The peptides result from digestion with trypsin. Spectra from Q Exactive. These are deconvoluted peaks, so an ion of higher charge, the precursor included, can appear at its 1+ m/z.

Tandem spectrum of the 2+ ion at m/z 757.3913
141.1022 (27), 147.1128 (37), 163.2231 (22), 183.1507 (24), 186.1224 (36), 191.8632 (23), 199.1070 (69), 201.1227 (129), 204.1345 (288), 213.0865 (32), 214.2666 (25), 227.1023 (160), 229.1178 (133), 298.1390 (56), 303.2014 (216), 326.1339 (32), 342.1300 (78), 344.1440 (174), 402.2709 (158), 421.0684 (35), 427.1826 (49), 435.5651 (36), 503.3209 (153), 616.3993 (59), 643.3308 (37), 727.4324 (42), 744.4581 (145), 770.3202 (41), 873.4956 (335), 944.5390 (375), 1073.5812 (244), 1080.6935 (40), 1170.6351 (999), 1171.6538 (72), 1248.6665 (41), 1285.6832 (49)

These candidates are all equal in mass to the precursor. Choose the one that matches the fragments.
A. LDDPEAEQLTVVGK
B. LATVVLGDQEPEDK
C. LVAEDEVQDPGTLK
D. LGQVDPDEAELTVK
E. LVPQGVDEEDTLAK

Option A. Counting the matched b and y ions gives 15 for A, 1 for B, 1 for C, 1 for D and 1 for E.

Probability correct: 99%
Marked peaks: 147.1128 -> y1, 204.1345 -> y2, 303.2014 -> y3, 402.2709 -> y4, 503.3209 -> y5, 616.3993 -> y6, 744.4581 -> y7, 873.4956 -> y8, 944.5390 -> y9, 1073.5812 -> y10, 1170.6351 -> y11, 643.3308 -> y12++, 229.1178 -> b2, 344.1440 -> b3, 770.3202 -> b7, 186.1224 -> y2-H2O, 727.4324 -> y7-NH3, 326.1339 -> b3-H2O, 201.1227 -> a2, 199.1070 -> internal PE-CO, 213.0865 -> internal DP, 227.1023 -> internal PE, 298.1390 -> internal PEA, 342.1300 -> internal DPE, 427.1826 -> internal PEAE